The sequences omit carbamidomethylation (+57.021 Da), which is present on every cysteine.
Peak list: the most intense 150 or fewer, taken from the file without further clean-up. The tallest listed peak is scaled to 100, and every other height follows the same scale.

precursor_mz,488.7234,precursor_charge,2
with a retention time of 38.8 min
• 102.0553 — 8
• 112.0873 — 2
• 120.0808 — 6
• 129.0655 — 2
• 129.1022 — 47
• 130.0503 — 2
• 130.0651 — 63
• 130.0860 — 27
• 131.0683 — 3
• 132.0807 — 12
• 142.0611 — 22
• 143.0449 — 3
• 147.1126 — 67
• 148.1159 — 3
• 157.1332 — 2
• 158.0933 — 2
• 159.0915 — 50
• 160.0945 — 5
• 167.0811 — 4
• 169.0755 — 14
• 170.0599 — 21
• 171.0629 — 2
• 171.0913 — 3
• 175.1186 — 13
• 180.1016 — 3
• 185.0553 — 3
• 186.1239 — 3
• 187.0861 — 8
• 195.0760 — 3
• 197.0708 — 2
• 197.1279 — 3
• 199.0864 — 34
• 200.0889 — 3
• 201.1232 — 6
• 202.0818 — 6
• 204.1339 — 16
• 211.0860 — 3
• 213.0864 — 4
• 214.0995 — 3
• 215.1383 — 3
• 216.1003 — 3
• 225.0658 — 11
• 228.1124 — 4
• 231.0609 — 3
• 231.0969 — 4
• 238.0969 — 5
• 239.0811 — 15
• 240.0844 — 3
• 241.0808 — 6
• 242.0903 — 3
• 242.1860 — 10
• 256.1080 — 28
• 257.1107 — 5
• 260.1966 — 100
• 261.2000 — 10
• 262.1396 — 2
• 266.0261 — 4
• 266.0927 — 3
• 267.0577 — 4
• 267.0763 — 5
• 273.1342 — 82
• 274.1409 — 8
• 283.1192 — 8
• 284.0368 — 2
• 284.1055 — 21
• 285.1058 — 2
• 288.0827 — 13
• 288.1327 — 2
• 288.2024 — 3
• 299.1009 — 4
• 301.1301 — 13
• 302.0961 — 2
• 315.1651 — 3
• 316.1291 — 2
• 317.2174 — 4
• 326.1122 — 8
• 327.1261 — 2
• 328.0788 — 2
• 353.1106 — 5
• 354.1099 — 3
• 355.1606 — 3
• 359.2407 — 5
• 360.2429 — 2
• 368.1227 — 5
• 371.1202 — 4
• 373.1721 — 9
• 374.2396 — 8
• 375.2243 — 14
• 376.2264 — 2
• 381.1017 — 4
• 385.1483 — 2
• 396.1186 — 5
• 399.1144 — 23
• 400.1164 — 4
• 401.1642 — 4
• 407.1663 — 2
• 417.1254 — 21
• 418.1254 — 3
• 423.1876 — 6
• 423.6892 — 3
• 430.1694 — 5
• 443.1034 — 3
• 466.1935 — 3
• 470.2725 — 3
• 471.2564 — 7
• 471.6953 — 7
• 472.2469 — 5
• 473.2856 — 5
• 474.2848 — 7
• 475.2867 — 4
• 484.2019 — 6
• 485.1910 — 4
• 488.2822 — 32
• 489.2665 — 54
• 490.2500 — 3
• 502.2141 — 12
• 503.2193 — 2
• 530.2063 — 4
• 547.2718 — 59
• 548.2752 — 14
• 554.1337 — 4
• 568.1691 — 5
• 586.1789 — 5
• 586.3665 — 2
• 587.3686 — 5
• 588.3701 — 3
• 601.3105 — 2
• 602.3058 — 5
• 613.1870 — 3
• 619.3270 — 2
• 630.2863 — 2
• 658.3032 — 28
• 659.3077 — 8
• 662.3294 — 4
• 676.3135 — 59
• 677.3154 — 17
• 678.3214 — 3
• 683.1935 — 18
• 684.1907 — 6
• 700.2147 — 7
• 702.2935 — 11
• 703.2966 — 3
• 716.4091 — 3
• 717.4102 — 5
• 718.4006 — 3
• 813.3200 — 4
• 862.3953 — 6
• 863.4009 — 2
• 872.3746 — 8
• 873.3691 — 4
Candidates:
1) NWEGDDIK | high, 99%
Modifications: none | Elemental formula: C42H61N11O16 | Share of listed intensity explained: 50% | Bonds covered: 6 of 7 | Protein match: Rho guanine nucleotide exchange factor 7 (ARHGEF7, Q14155) | Residues: 468-475 | Species: Homo sapiens | Measured neutral mass: 975.432 Da
Assignments: [(102.0553, "imm(E)"), (129.1022, "y1-18"), (130.0860, "y1-17"), (147.1126, "y1"), (148.1159, "y1 M+1"), (159.0915, "imm(W)"), (160.0945, "imm(W) M+1"), (231.0609, "DD internal"), (242.1860, "y2-18"), (260.1966, "y2"), (261.2000, "y2 M+1"), (273.1342, "a2"), (274.1409, "y5^2"), (283.1192, "b2-18"), (284.1055, "b2-17"), (285.1058, "b2-17 M+1"), (288.0827, "GDD internal"), (288.1327, "WE-28 internal"), (301.1301, "b2"), (302.0961, "EGD internal"), (316.1291, "WE internal"), (375.2243, "y3"), (376.2264, "y3 M+1"), (401.1642, "GDDI internal"), (417.1254, "EGDD internal"), (418.1254, "EGDD internal M+1"), (423.1876, "y7-17^2"), (423.6892, "y7-17^2 M+1"), (430.1694, "b3"), (472.2469, "y4-18"), (547.2718, "y5"), (548.2752, "y5 M+1"), (658.3032, "y6-18"), (659.3077, "y6-18 M+1"), (676.3135, "y6"), (677.3154, "y6 M+1"), (678.3214, "y6 M+2"), (700.2147, "b6-17"), (862.3953, "y7"), (863.4009, "y7 M+1")]

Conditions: Derived from Homo sapiens. Conditions of this sample: strain: VCaP; material: prostate cancer cell line. Peptides were produced with trypsin as the protease. For these measurements the instrument was Q Exactive Plus and fragmentation was done by HCD.